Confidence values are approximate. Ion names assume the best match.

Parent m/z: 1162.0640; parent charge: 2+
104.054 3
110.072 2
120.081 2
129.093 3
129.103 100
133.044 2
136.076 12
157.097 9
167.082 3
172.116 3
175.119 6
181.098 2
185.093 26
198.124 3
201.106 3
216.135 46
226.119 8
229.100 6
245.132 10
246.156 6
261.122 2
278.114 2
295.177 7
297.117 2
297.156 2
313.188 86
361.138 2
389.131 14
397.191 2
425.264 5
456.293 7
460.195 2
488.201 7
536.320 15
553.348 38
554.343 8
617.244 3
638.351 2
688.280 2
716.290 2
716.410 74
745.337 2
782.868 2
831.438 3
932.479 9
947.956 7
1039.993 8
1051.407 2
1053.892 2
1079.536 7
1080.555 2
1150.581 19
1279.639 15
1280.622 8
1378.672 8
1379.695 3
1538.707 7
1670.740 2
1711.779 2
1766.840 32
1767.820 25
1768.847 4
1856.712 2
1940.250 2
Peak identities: 246.16 y2 +GR[Methyl], 456.29 y4 +PL, 553.35 y5 +P, 716.41 y6 +Y, 831.44 y7 +D, 932.48 y8 +T, 1079.54 y9 +F, 1150.58 y10 +A, 1279.64 y11 +E, 1538.71 y13 +C[Carbamidomethyl]V, 1766.84 y15 +PM, 947.96 y16++ +K, 1039.99 y18++ +PS, 245.13 b2 +MI, 536.32 y5-NH3, 295.18 internal PSK-H2O, 313.19 internal PSK, 389.13 internal PMC[Carbamidomethyl], 488.20 internal PMC[Carbamidomethyl]V, 617.24 internal PMC[Carbamidomethyl]VE, 688.28 internal PMC[Carbamidomethyl]VEA, 104.05 M immonium, 120.08 F immonium, 133.04 C(cam) immonium, 136.08 Y immonium
Peptide call: MIPSKPMC[Carbamidomethyl]VEAFTDYPPLGR[Methyl] (confidence 55%)

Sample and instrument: Sample source (organism): Neurospora crassa. The sample: strain: FGSC 2489; genotype: wild type; medium: Vogel's salts, pre-grown on 2% sucrose; treatment: cellobiose; dose: 0.5%; time: 2 minute. Enzymatic digestion was performed using trypsin. MS/MS acquired on Q Exactive.